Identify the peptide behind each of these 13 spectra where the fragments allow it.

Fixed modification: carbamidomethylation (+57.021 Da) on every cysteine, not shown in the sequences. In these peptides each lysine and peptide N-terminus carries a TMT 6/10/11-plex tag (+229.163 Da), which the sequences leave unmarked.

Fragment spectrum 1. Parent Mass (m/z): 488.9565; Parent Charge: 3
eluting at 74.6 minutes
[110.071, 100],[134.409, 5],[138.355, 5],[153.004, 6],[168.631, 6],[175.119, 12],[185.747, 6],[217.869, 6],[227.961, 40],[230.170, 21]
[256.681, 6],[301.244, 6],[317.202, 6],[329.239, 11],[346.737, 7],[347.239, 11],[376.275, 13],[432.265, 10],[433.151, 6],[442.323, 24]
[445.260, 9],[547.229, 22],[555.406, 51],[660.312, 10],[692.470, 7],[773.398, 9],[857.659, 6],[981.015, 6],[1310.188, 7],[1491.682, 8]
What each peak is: 175.119 y1 +R, 547.229 y4 +PCD, 660.312 y5 +L, 773.398 y6 +L, 329.239 b1 +V, 442.323 b2 +L, 555.406 b3 +L, 692.470 b4 +H, 346.737 b4++, 433.151 y3-NH3, 301.244 a1, 110.071 immonium H, 230.170 whole tag
Peptide matches:
1) VLLHLLPCDR | 99%
Mods: only the fixed ones | Formula: C63[13C]4H114N17[15N]O16S | Bond coverage: 7 of 9 | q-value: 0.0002 | Source protein: Probable ubiquitin carboxyl-terminal hydrolase FAF (faf, P55824) | Protein positions: 1135-1144 | Species: Drosophila melanogaster

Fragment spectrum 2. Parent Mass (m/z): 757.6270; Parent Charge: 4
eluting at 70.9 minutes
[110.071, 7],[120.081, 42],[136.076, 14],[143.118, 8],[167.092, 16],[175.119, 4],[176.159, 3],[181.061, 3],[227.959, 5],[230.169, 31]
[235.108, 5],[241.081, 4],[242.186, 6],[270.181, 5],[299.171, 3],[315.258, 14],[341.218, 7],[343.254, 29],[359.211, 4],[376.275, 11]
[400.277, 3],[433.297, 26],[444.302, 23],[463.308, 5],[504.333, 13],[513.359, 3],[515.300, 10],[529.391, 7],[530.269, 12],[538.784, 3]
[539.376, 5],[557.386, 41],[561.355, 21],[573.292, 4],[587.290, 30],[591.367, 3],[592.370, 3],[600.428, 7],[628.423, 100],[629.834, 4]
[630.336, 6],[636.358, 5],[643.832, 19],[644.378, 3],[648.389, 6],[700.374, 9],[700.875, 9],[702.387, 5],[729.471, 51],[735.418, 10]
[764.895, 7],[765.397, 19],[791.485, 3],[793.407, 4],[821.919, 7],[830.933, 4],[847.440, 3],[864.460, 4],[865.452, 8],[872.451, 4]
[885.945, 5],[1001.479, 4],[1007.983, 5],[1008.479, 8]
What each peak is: 175.119 y1 +R, 636.358 y6, 1001.479 y9 +SDY, 343.254 b1 +L, 557.386 b3 +LT, 628.423 b4 +A, 539.376 b3-H2O, 315.258 a1, 529.391 a3, 600.428 a4, 110.071 immonium H, 136.076 immonium Y, 230.169 whole tag
Peptide matches:
1) LLTAESTAYSYNPEASVSDYPHAVGR | 60%

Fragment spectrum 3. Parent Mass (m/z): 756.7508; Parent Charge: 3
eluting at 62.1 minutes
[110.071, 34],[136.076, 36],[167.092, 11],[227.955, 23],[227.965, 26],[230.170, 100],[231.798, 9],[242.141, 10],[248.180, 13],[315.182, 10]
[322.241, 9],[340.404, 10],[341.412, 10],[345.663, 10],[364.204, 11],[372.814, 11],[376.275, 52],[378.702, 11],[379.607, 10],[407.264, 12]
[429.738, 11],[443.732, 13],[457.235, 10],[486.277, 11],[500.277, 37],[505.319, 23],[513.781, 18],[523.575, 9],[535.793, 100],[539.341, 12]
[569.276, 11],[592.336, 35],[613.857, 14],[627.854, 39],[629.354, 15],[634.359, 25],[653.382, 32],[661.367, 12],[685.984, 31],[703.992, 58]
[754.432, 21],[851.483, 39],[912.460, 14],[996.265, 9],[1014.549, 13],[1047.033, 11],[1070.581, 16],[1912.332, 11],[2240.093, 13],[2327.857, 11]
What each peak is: 376.275 y1 +K, 539.341 y2 +Y, 653.382 y4 +GG, 754.432 y5 +T, 851.483 y6 +P, 1014.549 y7 +Y, 629.354 b3 +RQD, 315.182 b3++, 443.732 b5++ +QE, 500.277 b6++ +L, 1070.581 b7 +A, 535.793 b7++, 592.336 b8++ +L, 627.854 b9++ +A, 136.076 immonium Y, 230.170 whole tag
Peptide matches:
1) RQDQELALAYPTGGYK | 99%
Mods: only the fixed ones | Formula: C96[13C]8H164N24[15N]2O30 | Bond coverage: 11 of 15 | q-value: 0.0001 | Source protein: Tyrosine-protein kinase Src64B (Src64B, P00528) | Protein positions: 9-24 | Species: Drosophila melanogaster

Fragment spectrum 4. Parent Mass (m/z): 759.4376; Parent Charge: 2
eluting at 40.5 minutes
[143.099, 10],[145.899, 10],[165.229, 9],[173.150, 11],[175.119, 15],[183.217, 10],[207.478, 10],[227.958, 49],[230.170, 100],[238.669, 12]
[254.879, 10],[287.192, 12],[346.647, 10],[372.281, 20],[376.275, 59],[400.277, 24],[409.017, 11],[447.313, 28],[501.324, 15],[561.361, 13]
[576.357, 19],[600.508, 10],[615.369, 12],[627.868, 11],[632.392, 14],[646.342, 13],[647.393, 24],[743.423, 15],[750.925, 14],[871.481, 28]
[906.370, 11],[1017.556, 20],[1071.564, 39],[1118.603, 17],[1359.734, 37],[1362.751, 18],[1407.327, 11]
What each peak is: 376.275 y1 +K, 447.313 y2 +A, 576.357 y3 +E, 647.393 y4 +A, 1017.556 y7 +NQQ, 1118.603 y8 +T, 287.192 b1 +G, 400.277 b2 +L, 501.324 b3 +T, 615.369 b4 +N, 743.423 b5 +Q, 871.481 b6 +Q, 1071.564 b8 +AE, 372.281 a2, 750.925 p-NH3++, 230.170 whole tag
Peptide matches:
1) GLTNQQAEAK | 99%
Mods: only the fixed ones | Formula: C59[13C]8H114N16[15N]2O21 | Bond coverage: 9 of 9 | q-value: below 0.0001 | Source protein: Probable tRNA(His) guanylyltransferase (Thg, Q9V3N8) | Protein positions: 168-177 | Species: Drosophila melanogaster

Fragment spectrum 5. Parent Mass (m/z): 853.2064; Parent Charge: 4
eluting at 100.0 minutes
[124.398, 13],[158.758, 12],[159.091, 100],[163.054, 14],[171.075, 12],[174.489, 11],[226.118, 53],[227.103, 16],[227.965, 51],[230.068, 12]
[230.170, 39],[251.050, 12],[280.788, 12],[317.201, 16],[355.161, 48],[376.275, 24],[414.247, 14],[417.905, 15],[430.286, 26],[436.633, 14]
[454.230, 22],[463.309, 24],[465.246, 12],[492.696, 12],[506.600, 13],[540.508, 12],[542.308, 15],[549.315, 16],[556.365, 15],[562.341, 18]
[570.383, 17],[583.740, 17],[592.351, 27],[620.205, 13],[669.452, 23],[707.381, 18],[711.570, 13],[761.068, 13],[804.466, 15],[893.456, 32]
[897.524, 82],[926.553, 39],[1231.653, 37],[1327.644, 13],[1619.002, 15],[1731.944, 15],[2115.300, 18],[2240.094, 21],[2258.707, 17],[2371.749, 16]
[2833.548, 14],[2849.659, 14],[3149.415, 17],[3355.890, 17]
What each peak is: 376.275 y1 +K, 463.309 y2 +S, 592.351 y3 +E, 707.381 y4 +D, 893.456 y5 +W, 1231.653 y8 +PQL, 317.201 b1 +S, 430.286 b2 +I, 897.524 b7, 355.161 int(PEQ), 454.230 int(PEQV), 159.091 immonium W, 230.170 whole tag
Peptide matches:
1) SIPELGAWLQQSSPEQVVPQLWDESK | 90%
Mods: only the fixed ones | Formula: C149[13C]8H243N35[15N]2O47 | Bond coverage: 9 of 25 | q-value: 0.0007 | Source protein: Dynein heavy chain, cytoplasmic (Dhc64C, P37276) | Protein positions: 3937-3962 | Species: Drosophila melanogaster

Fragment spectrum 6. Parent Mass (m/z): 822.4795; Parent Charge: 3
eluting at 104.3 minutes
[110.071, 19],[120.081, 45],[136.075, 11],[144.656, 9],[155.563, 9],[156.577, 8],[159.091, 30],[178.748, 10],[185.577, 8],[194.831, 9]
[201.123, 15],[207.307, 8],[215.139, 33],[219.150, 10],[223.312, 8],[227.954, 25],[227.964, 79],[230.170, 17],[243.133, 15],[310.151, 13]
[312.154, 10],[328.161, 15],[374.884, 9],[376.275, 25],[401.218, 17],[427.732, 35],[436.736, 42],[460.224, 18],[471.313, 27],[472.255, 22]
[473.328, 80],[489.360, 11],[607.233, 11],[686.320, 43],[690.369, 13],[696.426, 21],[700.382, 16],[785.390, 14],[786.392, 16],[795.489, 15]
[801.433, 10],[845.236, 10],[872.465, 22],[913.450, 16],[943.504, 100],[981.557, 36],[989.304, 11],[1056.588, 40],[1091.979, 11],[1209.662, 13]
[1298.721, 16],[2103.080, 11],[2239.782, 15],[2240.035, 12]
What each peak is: 376.275 y1 +K, 473.328 y2 +P, 471.313 b2 +LQ, 696.426 b4 +PQ, 795.489 b5 +V, 981.557 b7 +AD, 1209.662 b9 +VE, 230.170 whole tag
Peptide matches:
1) LQPQVADVEIDLTDLLPK | 90%
Mods: only the fixed ones | Formula: C106[13C]8H191N23[15N]2O34 | Bond coverage: 7 of 17 | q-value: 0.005

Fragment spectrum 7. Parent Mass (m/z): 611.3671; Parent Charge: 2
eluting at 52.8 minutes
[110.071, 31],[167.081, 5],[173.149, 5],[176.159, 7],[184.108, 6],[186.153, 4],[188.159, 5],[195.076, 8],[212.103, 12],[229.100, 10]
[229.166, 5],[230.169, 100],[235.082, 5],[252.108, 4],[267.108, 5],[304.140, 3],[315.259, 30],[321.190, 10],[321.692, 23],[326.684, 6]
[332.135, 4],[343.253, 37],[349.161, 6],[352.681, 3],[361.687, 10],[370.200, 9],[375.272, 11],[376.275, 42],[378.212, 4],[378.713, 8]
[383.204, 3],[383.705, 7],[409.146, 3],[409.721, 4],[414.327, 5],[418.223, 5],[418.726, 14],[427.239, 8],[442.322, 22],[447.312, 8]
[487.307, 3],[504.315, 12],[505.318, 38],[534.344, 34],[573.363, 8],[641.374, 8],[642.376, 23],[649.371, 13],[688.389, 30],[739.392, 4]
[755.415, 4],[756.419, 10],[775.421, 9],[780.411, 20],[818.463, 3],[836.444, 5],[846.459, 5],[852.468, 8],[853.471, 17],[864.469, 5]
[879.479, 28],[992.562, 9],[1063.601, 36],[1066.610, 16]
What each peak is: 376.275 y1 +K, 447.312 y2 +A, 534.344 y3 +S, 649.371 y4 +D, 780.411 y5 +M, 879.479 y6 +V, 343.253 b1 +I, 442.322 b2 +V, 573.363 b3 +M, 688.389 b4 +D, 775.421 b5 +S, 846.459 b6 +A, 315.259 a1, 414.327 a2, 818.463 a6, 230.169 whole tag
Peptide matches:
1) IVMDSAK | 99%
Mods: only the fixed ones | Formula: C48[13C]8H98N10[15N]2O15S | Bond coverage: 6 of 6 | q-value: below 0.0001 | Source protein: Nucleolar protein 56 (Nop56, Q8IGT5) | Protein positions: 235-241 | Species: Drosophila melanogaster

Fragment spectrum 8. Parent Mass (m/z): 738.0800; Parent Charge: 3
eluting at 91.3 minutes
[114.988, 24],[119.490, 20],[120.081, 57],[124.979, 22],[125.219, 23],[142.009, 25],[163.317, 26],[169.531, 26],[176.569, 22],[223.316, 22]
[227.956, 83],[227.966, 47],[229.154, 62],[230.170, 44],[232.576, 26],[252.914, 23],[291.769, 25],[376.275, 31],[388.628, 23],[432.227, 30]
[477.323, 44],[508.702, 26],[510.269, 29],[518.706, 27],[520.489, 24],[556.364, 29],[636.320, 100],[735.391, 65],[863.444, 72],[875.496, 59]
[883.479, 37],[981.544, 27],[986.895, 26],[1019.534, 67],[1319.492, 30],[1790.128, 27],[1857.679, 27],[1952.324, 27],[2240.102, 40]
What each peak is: 376.275 y1 +K, 477.323 y2 +T, 981.544 y6, 636.320 b4, 735.391 b5 +V, 863.444 b6 +Q, 1019.534 b8 +VG, 120.081 immonium F, 230.170 whole tag
Peptide matches:
1) GFSDVQVGVIVFEETK | 90%
Mods: only the fixed ones | Formula: C96[13C]8H164N20[15N]2O30 | Bond coverage: 7 of 15 | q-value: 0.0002

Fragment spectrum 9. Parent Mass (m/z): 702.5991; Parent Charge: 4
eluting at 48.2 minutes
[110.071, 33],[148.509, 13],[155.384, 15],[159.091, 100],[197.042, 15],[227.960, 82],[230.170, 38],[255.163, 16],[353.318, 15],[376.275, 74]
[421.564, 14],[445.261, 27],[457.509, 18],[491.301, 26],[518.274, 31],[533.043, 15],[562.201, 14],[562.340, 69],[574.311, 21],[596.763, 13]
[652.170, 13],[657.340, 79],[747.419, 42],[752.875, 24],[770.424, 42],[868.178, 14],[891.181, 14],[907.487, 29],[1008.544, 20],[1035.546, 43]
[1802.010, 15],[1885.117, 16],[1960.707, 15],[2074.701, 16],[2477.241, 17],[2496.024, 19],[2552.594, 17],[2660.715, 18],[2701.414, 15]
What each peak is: 376.275 y1 +K, 491.301 y2 +D, 562.340 y3 +A, 747.419 y5 +GQ, 445.261 b2 +SQ, 657.340 b4 +PD, 770.424 b5 +I, 907.487 b6 +H, 1035.546 b7 +Q, 518.274 b7++, 110.071 immonium H, 159.091 immonium W, 230.170 whole tag
Peptide matches:
1) SQPDIHQPQNEENWQGQADK | 90%
Mods: only the fixed ones | Formula: C114[13C]8H185N33[15N]2O41 | Bond coverage: 9 of 19 | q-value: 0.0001

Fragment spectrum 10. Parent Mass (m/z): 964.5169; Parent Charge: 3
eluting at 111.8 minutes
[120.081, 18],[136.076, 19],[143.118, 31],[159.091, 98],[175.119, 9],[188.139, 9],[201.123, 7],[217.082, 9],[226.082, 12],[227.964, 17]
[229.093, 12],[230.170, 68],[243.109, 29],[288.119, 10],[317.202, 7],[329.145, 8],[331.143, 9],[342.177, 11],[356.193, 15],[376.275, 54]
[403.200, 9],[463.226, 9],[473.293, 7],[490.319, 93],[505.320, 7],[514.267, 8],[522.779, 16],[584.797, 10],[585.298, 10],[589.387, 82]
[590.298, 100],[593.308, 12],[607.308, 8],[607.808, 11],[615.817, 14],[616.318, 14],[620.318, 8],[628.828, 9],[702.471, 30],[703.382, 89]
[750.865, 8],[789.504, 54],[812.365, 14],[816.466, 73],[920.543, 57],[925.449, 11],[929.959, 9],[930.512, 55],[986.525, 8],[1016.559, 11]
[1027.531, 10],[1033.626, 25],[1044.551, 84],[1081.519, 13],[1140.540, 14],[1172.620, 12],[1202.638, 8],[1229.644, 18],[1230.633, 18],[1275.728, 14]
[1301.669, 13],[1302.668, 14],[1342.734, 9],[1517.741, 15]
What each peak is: 376.275 y1 +K, 490.319 y2 +N, 589.387 y3 +V, 702.471 y4 +L, 789.504 y5 +S, 920.543 y6 +M, 1033.626 y7 +L, 1275.728 y9 +NQ, 317.202 b1 +S, 590.298 b4 +ASD, 703.382 b5 +I, 816.466 b6 +L, 930.512 b7 +N, 1044.551 b8 +N, 1230.633 b9 +W, 1301.669 b10 +A, 1517.741 b12 +TD, 473.293 y2-NH3, 1027.531 b8-NH3, 1016.559 a8, 1202.638 a9, 201.123 int(SL), 217.082 int(TD), 229.093 int(NN), 243.109 int(NQ), 288.119 int(ATD), 329.145 int(DVN), 342.177 int(LNN), 356.193 int(NQL), 159.091 immonium W, 230.170 whole tag, 1302.668 b10 13C
Peptide matches:
1) SASDILNNWATDVNQLMSLVNK | 99%
Mods: only the fixed ones | Formula: C120[13C]8H209N31[15N]2O40S | Bond coverage: 17 of 21 | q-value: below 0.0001 | Source protein: GH11341p (Rpn5, Q9V3Z4) | Protein positions: 461-482 | Species: Drosophila melanogaster

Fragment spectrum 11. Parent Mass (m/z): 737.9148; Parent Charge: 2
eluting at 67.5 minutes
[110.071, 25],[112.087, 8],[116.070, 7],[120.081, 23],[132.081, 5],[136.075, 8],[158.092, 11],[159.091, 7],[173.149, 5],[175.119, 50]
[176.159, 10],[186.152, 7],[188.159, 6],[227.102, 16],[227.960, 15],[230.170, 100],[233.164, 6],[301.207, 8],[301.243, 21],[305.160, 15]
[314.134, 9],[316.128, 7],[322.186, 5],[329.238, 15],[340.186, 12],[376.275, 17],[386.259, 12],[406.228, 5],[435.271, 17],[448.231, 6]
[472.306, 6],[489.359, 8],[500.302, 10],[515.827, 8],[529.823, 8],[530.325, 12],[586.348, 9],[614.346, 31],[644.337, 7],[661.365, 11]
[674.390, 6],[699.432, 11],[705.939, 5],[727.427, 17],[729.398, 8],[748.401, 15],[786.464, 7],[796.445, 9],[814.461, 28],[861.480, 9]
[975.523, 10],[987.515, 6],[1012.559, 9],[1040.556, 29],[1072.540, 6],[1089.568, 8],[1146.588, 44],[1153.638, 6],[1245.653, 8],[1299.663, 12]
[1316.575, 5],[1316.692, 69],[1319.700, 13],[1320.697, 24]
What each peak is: 175.119 y1 +R, 322.186 y2 +F, 435.271 y3 +L, 661.365 y5 +PE, 748.401 y6 +S, 861.480 y7 +I, 975.523 y8 +N, 1089.568 y9 +N, 1146.588 y10 +G, 329.238 b1 +V, 386.259 b2 +G, 500.302 b3 +N, 614.346 b4 +N, 727.427 b5 +I, 814.461 b6 +S, 1040.556 b8 +PE, 1153.638 b9 +L, 158.092 y1-NH3, 305.160 y2-NH3, 644.337 y5-NH3, 1072.540 y9-NH3, 796.445 b6-H2O, 301.243 a1, 472.306 a3, 586.348 a4, 699.432 a5, 786.464 a6, 1012.559 a8, 729.398 p-NH3++, 227.102 int(PE), 314.134 int(SPE), 340.186 int(PEL), 112.087 immonium R-NH3, 120.081 immonium F, 230.170 whole tag
Peptide matches:
1) VGNNISPELFR | 99%
Mods: only the fixed ones | Formula: C63[13C]4H108N17[15N]O19 | Bond coverage: 9 of 10 | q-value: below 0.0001 | Source protein: Innexin inx4 (zpg, Q9VRX6) | Protein positions: 335-345 | Species: Drosophila melanogaster

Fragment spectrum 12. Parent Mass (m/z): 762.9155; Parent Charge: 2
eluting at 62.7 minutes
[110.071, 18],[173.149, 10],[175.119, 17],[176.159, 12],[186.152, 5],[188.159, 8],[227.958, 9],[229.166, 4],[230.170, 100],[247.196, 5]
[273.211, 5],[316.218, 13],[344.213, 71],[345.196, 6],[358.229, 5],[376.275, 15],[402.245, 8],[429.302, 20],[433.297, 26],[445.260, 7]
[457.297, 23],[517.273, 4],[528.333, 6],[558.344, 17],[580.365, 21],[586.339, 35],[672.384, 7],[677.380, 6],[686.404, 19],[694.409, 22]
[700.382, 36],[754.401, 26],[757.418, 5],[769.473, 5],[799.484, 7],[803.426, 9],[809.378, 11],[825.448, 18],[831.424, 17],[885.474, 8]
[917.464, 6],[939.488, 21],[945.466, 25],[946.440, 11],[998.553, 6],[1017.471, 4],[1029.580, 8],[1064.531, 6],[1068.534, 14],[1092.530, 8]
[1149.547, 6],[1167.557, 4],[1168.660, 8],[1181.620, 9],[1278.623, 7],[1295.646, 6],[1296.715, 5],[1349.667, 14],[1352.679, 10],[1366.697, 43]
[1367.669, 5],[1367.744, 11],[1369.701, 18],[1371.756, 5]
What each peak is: 376.275 y1 +K, 433.297 y2 +G, 580.365 y3 +F, 694.409 y4 +N, 825.448 y5 +M, 939.488 y6 +N, 1068.534 y7 +E, 1181.620 y8 +L, 344.213 b1 +N, 457.297 b2 +L, 586.339 b3 +E, 700.382 b4 +N, 831.424 b5 +M, 945.466 b6 +N, 1092.530 b7 +F, 1149.547 b8 +G, 677.380 y4-NH3, 316.218 a1, 429.302 a2, 558.344 a3, 672.384 a4, 803.426 a5, 754.401 p-NH3++, 230.170 whole tag
Peptide matches:
1) NLENMNFGK | 99%
Mods: only the fixed ones | Formula: C61[13C]8H111N15[15N]2O19S | Bond coverage: 8 of 8 | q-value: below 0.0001 | Source protein: Pinin, isoform B (Pnn, A8JQW3) | Protein positions: 270-278 | Species: Drosophila melanogaster

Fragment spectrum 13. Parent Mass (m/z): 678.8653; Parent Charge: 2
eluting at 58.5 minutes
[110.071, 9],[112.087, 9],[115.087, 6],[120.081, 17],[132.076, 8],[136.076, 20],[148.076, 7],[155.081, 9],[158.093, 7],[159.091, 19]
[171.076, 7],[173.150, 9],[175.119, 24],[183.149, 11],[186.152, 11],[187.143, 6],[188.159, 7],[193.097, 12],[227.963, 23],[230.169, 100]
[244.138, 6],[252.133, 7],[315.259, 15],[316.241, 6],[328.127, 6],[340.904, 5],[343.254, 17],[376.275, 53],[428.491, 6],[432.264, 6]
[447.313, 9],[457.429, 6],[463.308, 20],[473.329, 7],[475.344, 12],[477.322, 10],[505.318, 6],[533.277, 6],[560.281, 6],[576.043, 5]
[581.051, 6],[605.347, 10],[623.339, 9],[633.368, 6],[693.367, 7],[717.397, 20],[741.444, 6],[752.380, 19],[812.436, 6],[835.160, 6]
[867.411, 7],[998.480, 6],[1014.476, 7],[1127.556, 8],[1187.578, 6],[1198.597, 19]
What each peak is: 376.275 y1 +K, 463.308 y2 +S, 623.339 y3 +C, 752.380 y4 +E, 867.411 y5 +D, 1014.476 y6 +F, 343.254 b1 +L, 605.347 b3 +FD, 315.259 a1, 120.081 immonium F, 230.169 whole tag
Peptide matches:
1) LFDECSK | 99%
Mods: only the fixed ones | Formula: C54[13C]8H99N11[15N]2O18S | Bond coverage: 6 of 6 | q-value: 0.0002

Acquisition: The analysed material came from Drosophila melanogaster. The sample: material: embryos; time: 18-24 h after egg laying; extract: anti-HA immunoprecipitation; mixed conditions: BRWD3-HA IP and Oregon-R control IP, 3 replicates each. Digestion: trypsin. Fragmentation by HCD; spectra measured on Orbitrap Fusion.